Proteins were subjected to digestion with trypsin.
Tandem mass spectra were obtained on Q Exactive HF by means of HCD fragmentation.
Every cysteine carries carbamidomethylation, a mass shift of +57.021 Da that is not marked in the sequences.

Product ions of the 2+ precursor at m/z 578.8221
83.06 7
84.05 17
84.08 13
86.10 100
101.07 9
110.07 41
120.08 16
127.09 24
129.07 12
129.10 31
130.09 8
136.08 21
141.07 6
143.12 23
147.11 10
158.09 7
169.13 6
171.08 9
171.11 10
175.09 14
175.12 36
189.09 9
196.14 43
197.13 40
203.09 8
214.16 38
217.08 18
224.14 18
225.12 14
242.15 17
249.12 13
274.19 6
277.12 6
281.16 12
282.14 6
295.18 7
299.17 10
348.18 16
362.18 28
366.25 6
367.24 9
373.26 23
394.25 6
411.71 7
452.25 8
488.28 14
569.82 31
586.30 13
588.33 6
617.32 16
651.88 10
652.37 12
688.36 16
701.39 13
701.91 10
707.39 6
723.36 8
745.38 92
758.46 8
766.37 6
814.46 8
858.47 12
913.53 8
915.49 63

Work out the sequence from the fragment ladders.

For the precursor at m/z 578.8221 in charge state 2+, the neutral mass is 1155.630 Da.

y-ion ladder, read starting at the C-terminus, from H2O plus a proton (19.018):
y1 175.12: +156.10 = R
y2 274.19: +99.07 = V
y3 373.26: +99.07 = V
y4 488.28: +115.02 = D
y5 617.32: +129.04 = E
y6 688.36: +71.04 = A
y7 745.38: +57.02 = G
y8 858.47: +113.09 = L/I
y9 915.49: +57.02 = G
MH+ - last y ion: 241.15 = a gap (could be L/I + Q, in either order)

b-ion series, N-terminus onward, starting at 1.007 (a proton):
b2 242.15: +241.14 = a gap (could be L/I + Q, in either order)
b3 299.17: +57.02 = G

What the steps support is [241.14 Da]GLGAEDVVR; they leave the rest open. Mass does not tell L from I, so L stands for either.

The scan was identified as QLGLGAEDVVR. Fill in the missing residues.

QL accounts for the 241.14 gap (calc. 241.143).
Total: 1155.625 Da calculated, 1155.630 Da from the precursor.

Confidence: 0.99
Peak labels:
- Imm-L/I, 86.10
- y7, 745.38
- y9, 915.49
- a2, 214.16
- y1, 175.12
- p-H2O++, 569.82
- y3, 373.26
- internal-LG-CO, 143.12
- b2-H2O, 224.14
- b2, 242.15
- Imm-E-H2O, 84.05
- y5, 617.32
- y6, 688.36
- b2-NH3, 225.12
- y4, 488.28
- y8, 858.47
- b3-H2O, 281.16
- internal-GA, 129.07
- b3, 299.17
- internal-LG, 171.11
- a1, 101.07
- b5-NH3, 452.25
- y1-NH3, 158.09
- b3-NH3, 282.14
- b8-H2O, 766.37
- y2, 274.19
- b4-H2O, 394.25